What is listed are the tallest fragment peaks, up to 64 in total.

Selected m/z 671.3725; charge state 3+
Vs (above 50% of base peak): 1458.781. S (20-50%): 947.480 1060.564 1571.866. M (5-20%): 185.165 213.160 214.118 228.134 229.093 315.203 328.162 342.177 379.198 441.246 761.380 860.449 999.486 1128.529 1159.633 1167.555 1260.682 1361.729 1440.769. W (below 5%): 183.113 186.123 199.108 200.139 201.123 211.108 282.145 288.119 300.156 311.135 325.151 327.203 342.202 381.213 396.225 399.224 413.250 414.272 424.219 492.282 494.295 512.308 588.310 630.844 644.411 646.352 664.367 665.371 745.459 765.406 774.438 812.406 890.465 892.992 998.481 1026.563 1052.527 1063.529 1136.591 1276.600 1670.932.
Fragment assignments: [(183.11, "int. TV-18"), (185.17, "int. VI-28"), (186.12, "int. NV-28"), (199.11, "int. PT"), (200.14, "a2"), (201.12, "int. TV"), (211.11, "b2-17"), (213.16, "int. VI"), (214.12, "int. NV"), (228.13, "b2"), (229.09, "int. NN"), (282.15, "int. PTT-18"), (300.16, "int. PTT"), (325.15, "b3-17"), (327.20, "int. NVI"), (328.16, "int. NNV"), (342.18, "b3"), (399.22, "int. PTTV"), (413.25, "a4"), (424.22, "b4-17"), (441.25, "b4"), (512.31, "int. PTTVL"), (630.84, "y11^2"), (646.35, "y5"), (665.37, "precursor-18^3"), (761.38, "y6"), (860.45, "y7"), (892.99, "y16^2"), (947.48, "y8"), (1060.56, "y9"), (1159.63, "y10"), (1260.68, "y11"), (1361.73, "y12"), (1440.77, "y13-18"), (1458.78, "y13"), (1571.87, "y14"), (1670.93, "y15")]
Ranking:
1. INNVIPTTVLSVDEQNKK (prob. 99%)
PTMs: none | Theoretical neutral mass: 2011.0950 Da | Precursor mass error: +0.3 ppm | Explained intensity: 74% | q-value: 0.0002 | Protein: rRNA biogenesis protein RRP5 (RRP5, Q05022) | Taxon: Saccharomyces cerevisiae | Order not fixed by the main ion series: I1-N2, E14-K18

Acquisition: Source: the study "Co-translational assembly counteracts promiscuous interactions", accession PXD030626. The sample is from Saccharomyces cerevisiae. Sample details: material: affinity pull-down eluate. Digestion was done with trypsin. Run on Orbitrap Fusion Lumos. Peaks come from MaxQuant's processed lists, in which most multiply charged fragments are given as 1+.